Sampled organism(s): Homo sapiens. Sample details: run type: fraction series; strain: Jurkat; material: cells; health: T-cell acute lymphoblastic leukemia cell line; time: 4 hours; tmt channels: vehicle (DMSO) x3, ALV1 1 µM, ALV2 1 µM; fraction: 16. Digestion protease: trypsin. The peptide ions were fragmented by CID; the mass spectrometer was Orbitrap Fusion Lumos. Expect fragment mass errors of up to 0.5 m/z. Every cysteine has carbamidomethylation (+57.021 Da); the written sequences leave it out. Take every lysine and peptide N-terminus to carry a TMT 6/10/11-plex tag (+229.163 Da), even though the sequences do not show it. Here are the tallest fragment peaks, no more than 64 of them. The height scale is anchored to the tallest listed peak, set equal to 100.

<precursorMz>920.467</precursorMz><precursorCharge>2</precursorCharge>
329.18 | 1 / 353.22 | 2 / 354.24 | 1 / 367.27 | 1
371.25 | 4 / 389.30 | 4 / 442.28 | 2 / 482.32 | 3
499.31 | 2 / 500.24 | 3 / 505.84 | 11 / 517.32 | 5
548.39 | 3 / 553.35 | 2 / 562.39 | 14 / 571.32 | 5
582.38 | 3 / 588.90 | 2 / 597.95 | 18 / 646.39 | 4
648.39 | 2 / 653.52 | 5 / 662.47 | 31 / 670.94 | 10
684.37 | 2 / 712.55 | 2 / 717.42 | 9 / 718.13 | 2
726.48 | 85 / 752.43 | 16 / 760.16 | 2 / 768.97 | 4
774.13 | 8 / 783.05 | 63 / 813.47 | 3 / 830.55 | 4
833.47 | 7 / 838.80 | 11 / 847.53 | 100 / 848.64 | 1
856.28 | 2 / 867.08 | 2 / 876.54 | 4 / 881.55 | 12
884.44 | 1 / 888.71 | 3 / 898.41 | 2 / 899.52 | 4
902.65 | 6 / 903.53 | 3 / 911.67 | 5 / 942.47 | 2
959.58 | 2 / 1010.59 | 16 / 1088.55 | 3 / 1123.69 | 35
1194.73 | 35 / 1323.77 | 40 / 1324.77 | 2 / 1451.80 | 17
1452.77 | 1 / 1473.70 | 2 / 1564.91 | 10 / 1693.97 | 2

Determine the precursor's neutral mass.
By the relation M = (m/z − 1.00728) × 2, M is 1838.919 Da.

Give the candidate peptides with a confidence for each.
HSQAVEELAEQLEQ (99%)

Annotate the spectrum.
  367.27 b1
  371.25 y3-H2O
  389.30 y3
  499.31 y4-H2O
  500.24 y4-NH3
  505.84 b7++
  517.32 y4
  562.39 b8++
  582.38 b3
  597.95 b9++
  646.39 y5
  653.52 b4
  662.47 b10++
  717.42 y6
  726.48 b11++
  752.43 b5
  783.05 b12++
  813.47 y7-NH3
  830.55 y7
  847.53 b13++
  881.55 b6
  911.67 p-H2O++
  942.47 y8-NH3
  1010.59 b7
  1088.55 y9
  1123.69 b8
  1194.73 b9
  1323.77 b10
  1324.77 b10 13C
  1451.80 b11
  1452.77 b11 13C
  1564.91 b12
  1693.97 b13

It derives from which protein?
Myosin-9 (MYH9, P35579), residues 1194 to 1207.

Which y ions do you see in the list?
y3, y4, y5, y6, y7 and y9.

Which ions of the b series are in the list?
b1, b3, b4, b5, b6, b7, b8, b9, b10, b11, b12 and b13.

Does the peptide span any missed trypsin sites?
No, none.